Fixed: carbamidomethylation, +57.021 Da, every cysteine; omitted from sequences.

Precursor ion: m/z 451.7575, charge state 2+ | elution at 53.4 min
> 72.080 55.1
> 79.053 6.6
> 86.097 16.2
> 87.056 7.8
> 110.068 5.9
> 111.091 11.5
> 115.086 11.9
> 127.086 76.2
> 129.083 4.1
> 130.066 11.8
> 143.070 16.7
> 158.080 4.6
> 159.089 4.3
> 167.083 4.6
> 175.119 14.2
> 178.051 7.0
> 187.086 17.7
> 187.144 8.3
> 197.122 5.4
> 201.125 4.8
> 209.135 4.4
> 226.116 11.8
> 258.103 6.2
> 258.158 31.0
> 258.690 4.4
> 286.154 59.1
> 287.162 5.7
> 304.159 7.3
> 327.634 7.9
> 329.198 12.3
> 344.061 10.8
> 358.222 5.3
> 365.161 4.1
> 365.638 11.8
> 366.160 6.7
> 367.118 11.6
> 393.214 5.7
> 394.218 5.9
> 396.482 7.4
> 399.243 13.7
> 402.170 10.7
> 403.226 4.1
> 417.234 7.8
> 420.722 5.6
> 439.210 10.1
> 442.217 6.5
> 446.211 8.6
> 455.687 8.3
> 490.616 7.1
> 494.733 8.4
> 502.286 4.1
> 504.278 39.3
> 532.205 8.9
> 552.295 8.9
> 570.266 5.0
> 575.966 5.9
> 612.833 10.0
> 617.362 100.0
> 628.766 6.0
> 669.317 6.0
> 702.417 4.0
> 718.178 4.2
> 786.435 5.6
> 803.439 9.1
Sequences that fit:
- VWLTVER (99%)
Modifications: none | Calculated monoisotopic mass: 901.5022 Da | Precursor error: -1.9 ppm | Bonds covered: 6 of 6 | Source protein: GCN5 family acetyltransferase (HFX_1886, I3R5S3) | Species: Haloferax mediterranei | Observed mass: 901.500 Da
Ion assignments:
imm V	72.080
imm L/I	86.097
imm W	159.089
y1	175.119
internal TV	201.125
a2	258.158
b2	286.154
y2	304.159
y6-H2O(2+)	393.214
b3	399.243
y3	403.226
y4	504.278
y5	617.362
y6	803.439

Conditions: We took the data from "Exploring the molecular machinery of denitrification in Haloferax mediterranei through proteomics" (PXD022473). Sample organism: Haloferax mediterranei ATCC 33500. Peptides were produced with trypsin as the protease. Which fragmentation method? CID.